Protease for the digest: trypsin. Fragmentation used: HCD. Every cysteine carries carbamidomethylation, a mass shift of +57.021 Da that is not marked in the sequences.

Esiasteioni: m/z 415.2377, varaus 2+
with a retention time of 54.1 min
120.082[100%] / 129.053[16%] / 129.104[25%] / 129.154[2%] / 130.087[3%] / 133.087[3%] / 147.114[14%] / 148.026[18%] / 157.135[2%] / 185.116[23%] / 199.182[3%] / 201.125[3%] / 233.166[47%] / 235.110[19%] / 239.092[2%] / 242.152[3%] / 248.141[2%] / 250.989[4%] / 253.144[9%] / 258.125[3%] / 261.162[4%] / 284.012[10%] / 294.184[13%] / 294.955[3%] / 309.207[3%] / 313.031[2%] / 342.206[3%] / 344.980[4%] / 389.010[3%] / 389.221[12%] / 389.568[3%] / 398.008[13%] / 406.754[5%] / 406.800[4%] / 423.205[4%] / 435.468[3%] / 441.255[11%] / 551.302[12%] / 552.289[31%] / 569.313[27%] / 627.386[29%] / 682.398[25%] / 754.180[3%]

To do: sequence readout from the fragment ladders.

Precursor: m/z 415.2377; charge: 2+; neutral mass: 828.461 Da.

Starting from water plus a proton (19.018), the y series reads from the C-terminus:
y1 147.114: +128.096 = K
y2 294.184: +147.070 = F
y3 441.255: +147.071 = F
y4 569.313: +128.058 = Q
y5 682.398: +113.085 = L/I
Step from the final y ion to the whole peptide (MH+): 147.07 = F

b series, read from the N-terminus, beginning at a proton (1.007):
b2 261.162: +260.155 = a gap, perhaps F + L/I
b3 389.221: +128.059 = Q
Gap between the last b ion and the whole peptide (MH+, less water): 422.24 = an unresolved gap

Sequence matched: FLQFFK (theoretical mass 828.453 Da). The masses do not tell L from I, so that choice is not read from the ladders.

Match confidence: very strong, 99%
Interpreted peaks: imm(F) 120.082; y1-H2O 129.104; y1-NH3 130.087; y1 147.114; a2 233.166; internal LQ 242.152; b2 261.162; y2 294.184; b3 389.221; internal QFF 423.205; y3 441.255; y4-H2O 551.302; y4-NH3 552.289; y4 569.313; y5 682.398